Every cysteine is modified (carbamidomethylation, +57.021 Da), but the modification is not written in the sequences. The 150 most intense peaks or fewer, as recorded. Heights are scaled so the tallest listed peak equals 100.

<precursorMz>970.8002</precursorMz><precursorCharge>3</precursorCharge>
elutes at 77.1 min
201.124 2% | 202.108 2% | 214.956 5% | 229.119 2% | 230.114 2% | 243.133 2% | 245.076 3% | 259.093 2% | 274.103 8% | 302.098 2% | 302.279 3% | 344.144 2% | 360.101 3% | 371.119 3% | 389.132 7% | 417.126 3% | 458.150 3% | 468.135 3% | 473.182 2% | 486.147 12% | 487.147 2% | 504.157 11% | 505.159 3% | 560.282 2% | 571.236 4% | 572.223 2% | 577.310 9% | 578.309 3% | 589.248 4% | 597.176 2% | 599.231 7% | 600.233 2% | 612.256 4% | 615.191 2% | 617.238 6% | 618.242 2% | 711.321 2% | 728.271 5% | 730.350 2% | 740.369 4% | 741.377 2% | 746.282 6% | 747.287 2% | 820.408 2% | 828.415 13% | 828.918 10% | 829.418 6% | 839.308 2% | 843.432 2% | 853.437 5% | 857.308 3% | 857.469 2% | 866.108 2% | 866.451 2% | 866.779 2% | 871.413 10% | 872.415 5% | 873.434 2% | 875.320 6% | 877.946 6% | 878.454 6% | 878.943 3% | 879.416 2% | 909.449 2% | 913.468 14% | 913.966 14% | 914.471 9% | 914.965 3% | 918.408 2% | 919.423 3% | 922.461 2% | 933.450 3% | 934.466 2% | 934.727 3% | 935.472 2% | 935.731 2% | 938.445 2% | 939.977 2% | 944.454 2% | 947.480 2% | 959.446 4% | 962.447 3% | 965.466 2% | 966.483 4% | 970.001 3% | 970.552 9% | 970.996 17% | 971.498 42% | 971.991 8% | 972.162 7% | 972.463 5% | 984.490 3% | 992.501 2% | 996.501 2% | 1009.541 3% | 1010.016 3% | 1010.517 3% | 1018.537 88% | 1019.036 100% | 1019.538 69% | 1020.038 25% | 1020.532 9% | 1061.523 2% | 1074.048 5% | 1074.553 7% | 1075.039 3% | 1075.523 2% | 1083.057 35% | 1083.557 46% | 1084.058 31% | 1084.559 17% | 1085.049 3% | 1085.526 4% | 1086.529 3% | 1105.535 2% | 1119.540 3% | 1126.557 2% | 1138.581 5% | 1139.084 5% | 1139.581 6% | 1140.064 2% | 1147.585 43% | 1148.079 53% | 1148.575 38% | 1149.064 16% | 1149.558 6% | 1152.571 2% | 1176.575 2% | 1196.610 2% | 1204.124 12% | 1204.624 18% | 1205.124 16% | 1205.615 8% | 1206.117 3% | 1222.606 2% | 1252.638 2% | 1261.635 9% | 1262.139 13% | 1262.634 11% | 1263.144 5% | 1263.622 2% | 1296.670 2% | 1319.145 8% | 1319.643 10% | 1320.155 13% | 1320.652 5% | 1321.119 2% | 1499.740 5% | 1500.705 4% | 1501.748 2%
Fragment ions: y5 577.310 | y6 740.369 | y7 871.413 | y8 984.490 | y13 1499.740 | y14^2 828.415 | y15^2 877.946 | y16^2 913.468 | y18^2 1018.537 | y19^2 1083.057 | y20^2 1147.585 | y21^2 1204.124 | y22^2 1261.635 | y23^2 1319.145 | b3 274.103 | b4 389.132 | b5 504.157 | b6 617.238 | b7 746.282 | b8 875.320 | y5-NH3 560.282 | y8-H2O 966.483 | y18-H2O^2 1009.541 | y18-NH3^2 1010.016 | y19-H2O^2 1074.048 | y19-NH3^2 1074.553 | y20-H2O^2 1138.581 | y22-H2O^2 1252.638 | b4-H2O 371.119 | b5-H2O 486.147 | b6-H2O 599.231 | b7-H2O 728.271 | b8-H2O 857.308 | a6 589.248 | DL-CO internal 201.124 | DL internal 229.119 | LE internal 243.133 | ED internal 245.076 | EE internal 259.093 | GED internal 302.098 | DDL internal 344.144 | EDD internal 360.101 | GEDD internal 417.126 | b5-H2O isotope 487.147 | b5 isotope 505.159 | y5 isotope 578.309 | b6-H2O isotope 600.233 | b6 isotope 618.242 | y6 isotope 741.377 | b7 isotope 747.287 | y14^2 isotope 828.918 | y14^2 2nd isotope 829.418 | y7 isotope 872.415 | y15^2 isotope 878.454 | y16^2 isotope 913.966 | y16^2 2nd isotope 914.471 | y16^2 3rd isotope 914.965 | y18-NH3^2 isotope 1010.517 | y18^2 isotope 1019.036 | y18^2 2nd isotope 1019.538 | y18^2 3rd isotope 1020.038 | y19^2 isotope 1083.557 | y19^2 2nd isotope 1084.058 | y19^2 3rd isotope 1084.559 | y20-H2O^2 isotope 1139.084 | y20-H2O^2 2nd isotope 1139.581 | y20^2 isotope 1148.079 | y20^2 2nd isotope 1148.575 | y21^2 isotope 1204.624 | y21^2 2nd isotope 1205.124 | y22^2 isotope 1262.139 | y22^2 2nd isotope 1262.634 | y22^2 3rd isotope 1263.144 | y23^2 isotope 1319.643 | y23^2 2nd isotope 1320.155 | y23^2 3rd isotope 1320.652
Ranking:
1. SGEDDLEEPIAVRPTSETIMYPAFSR | 99%
Mods: none
Monoisotopic mass: 2909.3753 Da
Precursor error: +1.2 ppm
Cleavages seen: 14 of 25
Protein match: proline--tRNA ligase (Esi_0005_0252, D8LNW5)
Organism: Ectocarpus siliculosus
Order not shown by the fragments: S1-E3, P9-I10, P14-T18, P22-R26

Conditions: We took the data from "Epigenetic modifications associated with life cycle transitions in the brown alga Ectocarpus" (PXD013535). The sample material stems from Ectocarpus siliculosus. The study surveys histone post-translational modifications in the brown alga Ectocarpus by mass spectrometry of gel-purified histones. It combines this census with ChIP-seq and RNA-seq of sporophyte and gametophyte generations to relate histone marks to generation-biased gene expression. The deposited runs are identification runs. Proteins were cut into peptides with trypsin. The instrument was Q Exactive HF-X, and the fragmentation method was HCD.